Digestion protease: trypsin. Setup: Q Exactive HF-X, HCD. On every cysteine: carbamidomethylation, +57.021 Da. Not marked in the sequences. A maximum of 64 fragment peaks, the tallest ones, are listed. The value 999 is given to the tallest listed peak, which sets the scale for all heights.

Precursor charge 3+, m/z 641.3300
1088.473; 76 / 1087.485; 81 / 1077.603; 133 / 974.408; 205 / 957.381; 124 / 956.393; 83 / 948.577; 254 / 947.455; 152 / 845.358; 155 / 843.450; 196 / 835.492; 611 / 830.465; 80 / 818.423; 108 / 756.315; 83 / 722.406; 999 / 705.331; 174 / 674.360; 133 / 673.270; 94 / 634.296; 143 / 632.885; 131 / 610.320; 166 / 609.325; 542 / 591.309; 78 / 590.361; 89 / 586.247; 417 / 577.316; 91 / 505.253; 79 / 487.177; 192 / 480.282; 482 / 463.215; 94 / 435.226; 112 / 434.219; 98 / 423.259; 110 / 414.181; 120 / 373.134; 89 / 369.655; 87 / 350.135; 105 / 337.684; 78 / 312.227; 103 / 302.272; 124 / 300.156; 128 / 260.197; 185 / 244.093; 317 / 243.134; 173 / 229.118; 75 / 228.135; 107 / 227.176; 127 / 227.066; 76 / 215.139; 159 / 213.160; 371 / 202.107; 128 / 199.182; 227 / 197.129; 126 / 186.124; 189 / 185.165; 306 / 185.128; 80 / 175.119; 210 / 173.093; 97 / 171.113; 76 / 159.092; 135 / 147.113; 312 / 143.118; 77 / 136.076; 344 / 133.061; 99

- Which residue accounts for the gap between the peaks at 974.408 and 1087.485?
  Gap of 113.077 observed, consistent with residue mass 113.084 for leucine or isoleucine (L/I).

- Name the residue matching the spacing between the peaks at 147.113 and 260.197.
  Measured gap 113.084 versus residue mass 113.084: a match to leucine or isoleucine (L/I).

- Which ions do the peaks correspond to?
  147.11 → y1 +K
260.20 → y2 +L
423.26 → y3 +Y
480.28 → y4 +G
609.33 → y5 +E
722.41 → y6 +L
835.49 → y7 +L
948.58 → y8 +L
244.09 → b2 +DQ
373.13 → b3 +E
487.18 → b4 +N
586.25 → b5 +V
673.27 → b6 +S
845.36 → b8 +TA
974.41 → b9 +E
1087.49 → b10 +L
591.31 → y5-H2O
227.07 → b2-NH3
756.32 → b7-H2O
956.39 → b9-H2O
957.38 → b9-NH3
173.09 → int. TA
199.18 → int. LL-CO
215.14 → int. EL-CO
227.18 → int. LL
243.13 → int. EL
300.16 → int. LEG
350.14 → int. EGY
463.22 → int. LEGY
136.08 → Y immonium

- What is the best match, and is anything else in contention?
  DQENVSTAELLLEGYLK
Match probability: 0.99

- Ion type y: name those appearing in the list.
  y1, y2, y3, y4, y5, y6, y7 and y8.

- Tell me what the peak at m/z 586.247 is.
  Ion b5 is the peak at m/z 586.247: the first 5 residues (DQENV), charge 1+.

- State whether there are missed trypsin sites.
  None were missed.

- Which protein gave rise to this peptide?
  Uncharacterized protein (Esi_0071_0036, D7G625), residues 426 to 442.